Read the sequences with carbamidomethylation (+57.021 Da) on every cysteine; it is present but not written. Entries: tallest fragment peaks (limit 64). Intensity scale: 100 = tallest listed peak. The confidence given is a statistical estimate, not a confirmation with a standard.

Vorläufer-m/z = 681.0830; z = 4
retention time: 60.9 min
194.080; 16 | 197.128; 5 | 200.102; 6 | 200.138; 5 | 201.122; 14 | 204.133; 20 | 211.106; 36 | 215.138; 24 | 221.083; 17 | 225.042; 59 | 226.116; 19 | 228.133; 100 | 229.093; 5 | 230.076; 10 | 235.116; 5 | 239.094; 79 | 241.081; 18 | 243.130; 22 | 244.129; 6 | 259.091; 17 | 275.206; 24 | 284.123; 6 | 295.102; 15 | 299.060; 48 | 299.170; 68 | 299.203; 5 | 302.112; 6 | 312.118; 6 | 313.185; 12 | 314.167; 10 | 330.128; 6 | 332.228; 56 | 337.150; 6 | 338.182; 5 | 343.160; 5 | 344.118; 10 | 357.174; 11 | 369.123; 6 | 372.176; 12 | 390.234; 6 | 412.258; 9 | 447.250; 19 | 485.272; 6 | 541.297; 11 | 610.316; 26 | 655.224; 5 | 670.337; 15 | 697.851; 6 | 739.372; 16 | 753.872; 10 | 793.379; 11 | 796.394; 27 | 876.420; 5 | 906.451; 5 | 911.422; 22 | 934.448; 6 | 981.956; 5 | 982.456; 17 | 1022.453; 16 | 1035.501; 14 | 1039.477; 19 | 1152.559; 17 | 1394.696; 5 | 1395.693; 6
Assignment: VQALEEANNDLENKIQDWYDKKG via the M+1 peak (90%)
PTMs: none
Chemical formula: C118H182N32O42
Backbone bonds with an ion: 15 of 22
Taxon: Homo sapiens
Stretches of unproven order: V1-Q2, A7-N9, D10-E12, N13-K14, K22-G23
Marked peaks: 200.102 int QA | 200.138 a2 | 204.133 y2 | 211.106 b2-NH3 | 215.138 int LE-CO | 228.133 b2 | 229.093 int NN | 230.076 int ND | 241.081 int EE-H2O | 243.130 int LE | 244.129 int DK | 259.091 int EE | 299.170 b3 | 302.112 int DW | 312.118 int EEA-H2O | 313.185 int QAL | 314.167 int ALE | 330.128 int EEA | 332.228 y3 | 343.160 int NDL | 344.118 int NND | 357.174 int LEN | 372.176 int LEE | 412.258 b4 | 447.250 y4 | 485.272 int LENK | 541.297 b5 | 610.316 y5 | 670.337 b6 | 697.851 y11 2+ | 796.394 y6 | 876.420 y14 2+ | 911.422 y7 | 981.956 y16-NH3 2+ | 982.456 y16-NH3 2+ M+1 | 1022.453 y8-NH3 | 1039.477 y8 | 1152.559 y9 | 1394.696 y11 | 1395.693 y11 M+1

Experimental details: The analysed material came from Homo sapiens. Conditions of this sample: strain: HEK293; material: NOX4 co-immunoprecipitate from cell lysate; treatment: bait: anti-NOX4 antibody; mixed: NOX4 overexpressing versus control HEK293 cells; fraction: gel slice 02. The fragments were produced by HCD.